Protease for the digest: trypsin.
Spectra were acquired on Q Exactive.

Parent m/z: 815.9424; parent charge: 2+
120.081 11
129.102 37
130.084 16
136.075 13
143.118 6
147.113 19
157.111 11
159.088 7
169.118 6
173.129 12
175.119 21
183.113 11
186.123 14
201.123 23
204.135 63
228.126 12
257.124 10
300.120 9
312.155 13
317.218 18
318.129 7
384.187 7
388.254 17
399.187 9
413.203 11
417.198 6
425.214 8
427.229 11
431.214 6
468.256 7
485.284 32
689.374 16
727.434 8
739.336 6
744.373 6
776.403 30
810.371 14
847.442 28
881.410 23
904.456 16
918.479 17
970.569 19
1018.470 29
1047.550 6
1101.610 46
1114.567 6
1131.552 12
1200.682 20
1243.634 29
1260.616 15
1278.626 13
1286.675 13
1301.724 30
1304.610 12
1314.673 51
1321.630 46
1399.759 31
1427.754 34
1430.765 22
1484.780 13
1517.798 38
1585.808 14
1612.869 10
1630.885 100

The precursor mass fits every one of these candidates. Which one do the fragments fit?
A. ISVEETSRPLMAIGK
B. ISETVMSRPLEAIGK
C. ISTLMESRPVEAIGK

Option B, ISETVMSRPLEAIGK. Count the b and y ions that match: 11 for A, 18 for B and 12 for C.

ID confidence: 99%
Peak identities: y1-H2O (129.102), y1-NH3 (130.084), y1 (147.113), a2 (173.129), b2-H2O (183.113), y2-H2O (186.123), b2 (201.123), y2 (204.135), SET-H2O internal (300.120), b3-H2O (312.155), y3 (317.218), SET internal (318.129), y4 (388.254), b4-H2O (413.203), SETV internal (417.198), b4 (431.214), y7 (727.434), b8 (904.456), y9 (970.569), y10 (1101.610), y11 (1200.682), b11 (1243.634), a12 (1286.675), y12 (1301.724), b12 (1314.673), a13 (1399.759), b13 (1427.754), y13 (1430.765), b14 (1484.780), y14 (1517.798), prec (1630.885)